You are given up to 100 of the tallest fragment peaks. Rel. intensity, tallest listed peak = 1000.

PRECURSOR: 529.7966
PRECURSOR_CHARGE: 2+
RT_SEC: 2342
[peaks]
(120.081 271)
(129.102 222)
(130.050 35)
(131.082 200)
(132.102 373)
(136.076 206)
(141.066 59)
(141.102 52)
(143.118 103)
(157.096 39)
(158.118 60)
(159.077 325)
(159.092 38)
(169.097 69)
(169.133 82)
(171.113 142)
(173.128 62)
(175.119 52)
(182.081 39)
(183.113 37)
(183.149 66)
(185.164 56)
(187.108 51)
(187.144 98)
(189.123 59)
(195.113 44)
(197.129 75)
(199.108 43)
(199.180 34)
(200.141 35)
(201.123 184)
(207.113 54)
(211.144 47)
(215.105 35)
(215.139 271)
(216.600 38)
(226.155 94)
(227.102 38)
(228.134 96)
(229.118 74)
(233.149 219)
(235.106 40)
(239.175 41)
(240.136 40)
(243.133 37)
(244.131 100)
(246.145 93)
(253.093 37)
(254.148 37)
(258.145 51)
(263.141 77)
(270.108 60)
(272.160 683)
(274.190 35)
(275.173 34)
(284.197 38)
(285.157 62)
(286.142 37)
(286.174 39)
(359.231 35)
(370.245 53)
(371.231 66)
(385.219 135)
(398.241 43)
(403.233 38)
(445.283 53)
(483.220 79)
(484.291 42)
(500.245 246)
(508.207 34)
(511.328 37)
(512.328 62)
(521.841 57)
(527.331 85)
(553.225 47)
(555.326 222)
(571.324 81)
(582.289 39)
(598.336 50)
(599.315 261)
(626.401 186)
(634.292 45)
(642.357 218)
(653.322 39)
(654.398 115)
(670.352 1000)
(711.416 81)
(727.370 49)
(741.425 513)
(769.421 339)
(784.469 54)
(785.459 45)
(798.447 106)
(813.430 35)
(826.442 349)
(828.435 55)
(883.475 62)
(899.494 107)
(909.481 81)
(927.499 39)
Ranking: {"DIRDVAVGTL": "high"}
Mods: none; Precursor error: +1.8 ppm; Bond coverage: 8 of 9; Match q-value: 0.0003; Termini: one end was not made by the enzyme; Order not fixed by the main ion series: D1-I2
Interpreted peaks: 129.10 (internal-VG-28), 131.08 (internal-GT-28), 132.10 (y1), 141.07 (internal-GT-18), 143.12 (internal-VA-28), 157.10 (internal-VG), 159.08 (internal-GT), 171.11 (internal-VA), 187.11 (internal-DV-28), 201.12 (a2), 215.11 (internal-DV), 215.14 (y2-18), 228.13 (internal-AVG), 229.12 (b2), 233.15 (y2), 240.14 (internal-VGT-18), 258.15 (internal-VGT), 272.16 (y3-18), 286.14 (internal-DVA), 371.23 (y4-18), 385.22 (b3), 483.22 (b4-17), 484.29 (internal-IRDV), 500.25 (b4), 571.32 (a5), 582.29 (b5-17), 599.32 (b5), 642.36 (a6), 653.32 (b6-17), 670.35 (b6), 741.43 (a7), 769.42 (b7), 798.45 (a8), 826.44 (b8), 909.48 (b9-18)

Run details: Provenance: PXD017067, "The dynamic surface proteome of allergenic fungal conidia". Conditions of this sample: organism: Alternaria alternata; material: resting conidia. The protease here was trypsin. The mass spectrometer used for acquisition was Q Exactive.